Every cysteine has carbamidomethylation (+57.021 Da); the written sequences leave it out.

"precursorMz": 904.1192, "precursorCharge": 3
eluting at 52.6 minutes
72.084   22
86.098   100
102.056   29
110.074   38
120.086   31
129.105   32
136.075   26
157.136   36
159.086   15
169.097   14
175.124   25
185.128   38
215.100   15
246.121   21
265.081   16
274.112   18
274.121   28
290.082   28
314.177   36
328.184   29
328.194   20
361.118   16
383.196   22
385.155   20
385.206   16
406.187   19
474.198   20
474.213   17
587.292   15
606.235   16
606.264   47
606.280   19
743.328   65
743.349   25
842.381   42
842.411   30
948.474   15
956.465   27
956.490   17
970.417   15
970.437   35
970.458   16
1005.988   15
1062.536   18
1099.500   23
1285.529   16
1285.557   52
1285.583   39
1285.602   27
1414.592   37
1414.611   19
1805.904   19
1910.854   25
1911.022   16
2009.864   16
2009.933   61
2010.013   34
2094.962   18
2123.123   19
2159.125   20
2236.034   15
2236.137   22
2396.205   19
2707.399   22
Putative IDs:
1. LAECLLVDVIGLEWEQVHAEACR | 0.99
Mods: only the fixed ones | Monoisotopic mass: 2709.3255 Da | Explained intensity: 40% | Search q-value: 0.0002 | Observed mass: 2709.336 Da
Labelled peaks:
ion	m/z
immonium L/I	86.098
immonium E	102.056
immonium H	110.074
a2	157.136
b2	185.128
b3	314.177
internal AEC	361.118
y3	406.187
b4	474.198
b5	587.292
y5	606.264
y6	743.328
y7	842.381
y16^2	956.465
y8	970.458
y17^2	1005.988
y18^2	1062.536
y9	1099.500
y10	1285.583
y11	1414.611
b19-NH3	2159.125

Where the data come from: Sampled organism(s): Streptomyces globisporus. Mycelium sonicated in ammonium bicarbonate, TCA/acetone precipitation, DTT reduction, iodoacetamide alkylation, trypsin/LysC digestion; microflow C18 LC (90 min gradient) on a TripleTOF 5600, positive ESI, data-dependent acquisition. Sample conditions: material: mycelium; setting: rhizosphere isolate of wild medicinal plants; medium: ISP-4 broth; time: 3 days growth; extract: intracellular proteins, tryptic digest. The sample was digested using trypsin. Acquired on TripleTOF 5600.